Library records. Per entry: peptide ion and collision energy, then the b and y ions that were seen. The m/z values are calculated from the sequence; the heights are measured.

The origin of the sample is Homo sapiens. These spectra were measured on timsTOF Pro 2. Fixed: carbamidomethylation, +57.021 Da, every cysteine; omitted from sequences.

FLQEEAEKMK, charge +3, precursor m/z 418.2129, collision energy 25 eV
261.160 = 46 b2
278.153 = 94 y2
303.668 = 43 y5(2+)
389.218 = 68 b3
406.248 = 100 y3
488.243 = 73 b8(2+)
496.740 = 94 y8(2+)
518.261 = 34 b4
535.291 = 19 y4
553.282 = 94 y9(2+)
606.328 = 88 y5
735.371 = 79 y6
864.413 = 59 y7
975.478 = 43 b8
992.472 = 25 y8

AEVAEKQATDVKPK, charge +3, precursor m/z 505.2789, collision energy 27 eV
244.166 = 46 y2
293.682 = 33 y5(2+)
300.155 = 25 b3
344.205 = 15 y6(2+)
372.261 = 19 y3
379.724 = 20 y7(2+)
414.217 = 32 b8(2+)
471.329 = 7 y4
500.235 = 19 b5
507.801 = 27 y9(2+)
572.322 = 28 y10(2+)
586.356 = 42 y5
607.841 = 60 y11(2+)
628.330 = 15 b6
657.375 = 100 y12(2+)
687.404 = 50 y6
721.896 = 23 y13(2+)
756.389 = 8 b7
758.441 = 29 y7
827.426 = 7 b8
886.499 = 26 y8
1014.594 = 20 y9
1143.637 = 18 y10

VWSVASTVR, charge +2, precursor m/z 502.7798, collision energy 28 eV
286.155 = 4 b2
373.187 = 7 b3
462.267 = 9 y4
472.255 = 6 b4
533.304 = 32 y5
543.293 = 2 b5
632.373 = 12 y6
719.405 = 100 y7
905.484 = 15 y8

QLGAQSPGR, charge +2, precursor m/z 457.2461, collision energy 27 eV
232.140 = 2 y2
242.150 = 5 b2
299.171 = 2 b3
329.193 = 15 y3
370.208 = 4 b4
416.225 = 30 y4
498.267 = 2 b5
544.284 = 29 y5
585.299 = 2 b6
615.321 = 12 y6
672.342 = 100 y7
682.352 = 1 b7
739.373 = 1 b8
785.426 = 14 y8

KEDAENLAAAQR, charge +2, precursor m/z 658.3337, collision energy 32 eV
516.289 = 85 y5
629.373 = 36 y6
743.416 = 18 y7
800.378 = 58 b7
871.416 = 30 b8
872.458 = 59 y8
942.453 = 14 b9
943.496 = 100 y9
1013.490 = 18 b10
1058.522 = 68 y10
1187.565 = 99 y11